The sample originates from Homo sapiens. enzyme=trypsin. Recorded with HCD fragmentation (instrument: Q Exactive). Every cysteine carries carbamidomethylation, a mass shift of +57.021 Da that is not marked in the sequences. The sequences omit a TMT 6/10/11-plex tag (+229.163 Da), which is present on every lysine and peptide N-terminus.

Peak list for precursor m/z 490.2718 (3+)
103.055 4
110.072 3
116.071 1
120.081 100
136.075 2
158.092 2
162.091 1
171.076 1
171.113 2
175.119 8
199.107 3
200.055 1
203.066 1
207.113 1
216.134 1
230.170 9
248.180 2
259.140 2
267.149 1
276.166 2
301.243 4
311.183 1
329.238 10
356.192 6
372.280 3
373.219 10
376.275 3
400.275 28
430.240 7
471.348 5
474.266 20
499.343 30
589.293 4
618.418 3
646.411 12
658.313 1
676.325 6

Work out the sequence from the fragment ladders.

The precursor has m/z 490.2718 and charge 3+, which gives a neutral mass of 1467.794 Da.

y series from the C-terminal end, starting value H2O + H+ (19.018):
y1 175.119: +156.101 = R
y2 276.166: +101.047 = T
y3 373.219: +97.053 = P
y4 474.266: +101.047 = T
y5 589.293: +115.027 = a gap consistent with D
y6 676.325: +87.032 = S
Step from the last y ion to MH+: 792.48 = a gap that this step does not resolve

b ions in order from the N-terminus, measured from a proton (1.007):
b1 329.238: +328.231 = V with the terminal +229.16
b2 400.275: +71.037 = A
b3 499.343: +99.068 = V
b4 646.411: +147.068 = F

Joining the ladders at b 646.411 and y 676.325: 147.07 = F

What the steps support is VAVFFS[115.027]TPTR; they leave the rest open.

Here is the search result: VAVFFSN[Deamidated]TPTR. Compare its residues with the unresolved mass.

115.027: N[Deamidated], 115.027 by calculation
Calculated mass 1467.792 Da; observed 1467.794 Da.

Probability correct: 0.99
Labelled peaks:
m/z 175.119: y1
m/z 276.166: y2
m/z 373.219: y3
m/z 474.266: y4
m/z 589.293: y5
m/z 676.325: y6
m/z 329.238: b1
m/z 400.275: b2
m/z 499.343: b3
m/z 646.411: b4
m/z 158.092: y1-NH3
m/z 259.140: y2-NH3
m/z 356.192: y3-NH3
m/z 658.313: y6-H2O
m/z 301.243: a1
m/z 372.280: a2
m/z 471.348: a3
m/z 618.418: a4
m/z 171.113: internal AV
m/z 199.107: internal TP
m/z 203.066: internal SN[Deamidated]
m/z 120.081: F immonium
m/z 230.170: intact tag